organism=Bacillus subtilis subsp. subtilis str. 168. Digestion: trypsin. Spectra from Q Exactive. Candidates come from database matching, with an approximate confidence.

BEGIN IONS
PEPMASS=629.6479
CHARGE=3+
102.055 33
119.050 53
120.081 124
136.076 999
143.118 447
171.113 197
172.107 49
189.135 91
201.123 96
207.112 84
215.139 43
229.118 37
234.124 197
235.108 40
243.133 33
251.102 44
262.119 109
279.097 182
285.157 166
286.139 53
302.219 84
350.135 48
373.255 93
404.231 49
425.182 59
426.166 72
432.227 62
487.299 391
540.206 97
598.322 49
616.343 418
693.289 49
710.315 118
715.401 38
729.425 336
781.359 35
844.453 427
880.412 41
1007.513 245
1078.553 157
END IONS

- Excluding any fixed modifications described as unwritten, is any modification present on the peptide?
  Yes, it is modified: methylation on R16.

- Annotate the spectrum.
  m/z 189.135: y1
m/z 302.219: y2
m/z 373.255: y3
m/z 487.299: y4
m/z 616.343: y5
m/z 729.425: y6
m/z 844.453: y7
m/z 1007.513: y8
m/z 1078.553: y9
m/z 171.113: b2
m/z 285.157: b3
m/z 432.227: b4
m/z 710.315: b6
m/z 172.107: y1-NH3
m/z 693.289: b6-NH3
m/z 143.118: a2
m/z 404.231: a4
m/z 201.123: int DL-CO
m/z 207.112: int AY-CO
m/z 215.139: int LE-CO
m/z 229.118: int DL
m/z 234.124: int NF-CO
m/z 235.108: int AY
m/z 243.133: int LE
m/z 251.102: int YD-CO
m/z 262.119: int NF
m/z 279.097: int YD
m/z 286.139: int DVA
m/z 350.135: int AYD
m/z 425.182: int NFY
m/z 426.166: int FYD
m/z 540.206: int NFYD
m/z 102.055: E immonium
m/z 120.081: F immonium
m/z 136.076: Y immonium

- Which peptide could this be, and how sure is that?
    AVNFYDVAYDLENALR[Methyl] (confidence 0.90)